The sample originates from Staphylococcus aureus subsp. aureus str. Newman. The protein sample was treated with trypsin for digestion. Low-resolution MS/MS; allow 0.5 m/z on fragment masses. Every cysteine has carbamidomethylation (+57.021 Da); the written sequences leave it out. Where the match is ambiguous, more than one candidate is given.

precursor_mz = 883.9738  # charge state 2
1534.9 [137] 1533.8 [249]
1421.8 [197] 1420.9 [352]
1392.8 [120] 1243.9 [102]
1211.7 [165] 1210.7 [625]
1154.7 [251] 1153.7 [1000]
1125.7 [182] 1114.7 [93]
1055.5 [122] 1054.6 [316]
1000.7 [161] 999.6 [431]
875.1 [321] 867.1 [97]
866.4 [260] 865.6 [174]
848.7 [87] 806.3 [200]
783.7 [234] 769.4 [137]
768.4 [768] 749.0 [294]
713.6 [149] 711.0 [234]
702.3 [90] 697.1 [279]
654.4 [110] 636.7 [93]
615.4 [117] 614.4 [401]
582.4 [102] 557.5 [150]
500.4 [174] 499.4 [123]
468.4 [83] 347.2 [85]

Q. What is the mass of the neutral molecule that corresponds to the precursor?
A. First m/z − 1.00728, then × 2: 1765.933 Da.

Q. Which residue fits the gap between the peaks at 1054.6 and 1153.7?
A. The interval measures 99.1 and matches valine (V), residue mass 99.1.

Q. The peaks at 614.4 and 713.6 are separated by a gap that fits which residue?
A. The two peaks differ by 99.2; this matches valine (V), residue mass 99.1.

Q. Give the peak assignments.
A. y3 +ISK = 347.2 | y5 +PI = 557.5 | y6 +G = 614.4 | y7 +V = 713.6 | y10 +GTQ = 999.6 | y10^2 = 500.4 | y11 +D = 1114.7 | y14^2 +PRE = 749.0 | y15^2 +N = 806.3 | b7 = 768.4 | b10 +GTQ = 1054.6 | b11 +V = 1153.7 | b12 +G = 1210.7 | b13^2 +P = 654.4 | b14 +I = 1420.9 | b14^2 = 711.0 | b15 +I = 1533.8 | a11 = 1125.7 | a14 = 1392.8 | prec-18^2 = 875.1 | y6 M+1 = 615.4 | b7 M+1 = 769.4 | y10 M+1 = 1000.7 | b10 M+1 = 1055.5 | b11 M+1 = 1154.7 | b12 M+1 = 1211.7 | b14 M+1 = 1421.8 | b15 M+1 = 1534.9

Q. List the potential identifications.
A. VGNPREDGTQVGPIISK
Probability correct: 99%
Other contenders: none in contention

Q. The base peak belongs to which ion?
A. The ion b11 gives the peak at m/z 1153.7; it corresponds to the first 11 residues (VGNPREDGTQV), charge 1+.

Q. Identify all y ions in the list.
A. y3, y5, y6, y7, y10, y11, y14 and y15.